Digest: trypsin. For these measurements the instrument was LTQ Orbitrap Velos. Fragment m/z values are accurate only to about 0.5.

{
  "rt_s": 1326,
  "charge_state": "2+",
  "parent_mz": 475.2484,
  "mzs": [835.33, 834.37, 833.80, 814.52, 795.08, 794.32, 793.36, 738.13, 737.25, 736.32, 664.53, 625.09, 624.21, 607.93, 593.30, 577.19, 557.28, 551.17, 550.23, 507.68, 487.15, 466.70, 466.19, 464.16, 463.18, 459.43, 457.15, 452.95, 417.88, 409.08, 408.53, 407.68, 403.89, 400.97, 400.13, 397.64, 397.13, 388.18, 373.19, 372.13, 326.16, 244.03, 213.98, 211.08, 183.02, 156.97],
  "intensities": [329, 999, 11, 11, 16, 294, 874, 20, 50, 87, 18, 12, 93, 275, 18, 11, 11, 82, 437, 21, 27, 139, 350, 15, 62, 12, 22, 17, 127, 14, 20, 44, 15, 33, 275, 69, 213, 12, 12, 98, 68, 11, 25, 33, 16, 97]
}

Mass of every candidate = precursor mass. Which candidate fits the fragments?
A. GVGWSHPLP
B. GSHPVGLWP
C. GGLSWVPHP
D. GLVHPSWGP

A: GVGWSHPLP.

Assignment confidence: 0.99
Peak identities: y3 326.16, y4 463.18, y5 550.23, y6 736.32, y7 793.36, y7++ 397.13, b2 156.97, b3 213.98, b4 400.13, b5 487.15, b6 624.21, b8 834.37, b8++ 417.88, y2-H2O 211.08, a4 372.13, parent-H2O++ 466.19, b4 iso1 400.97, y4 iso1 464.16, y5 iso1 551.17, b6 iso1 625.09, y6 iso1 737.25, y7 iso1 794.32, b8 iso1 835.33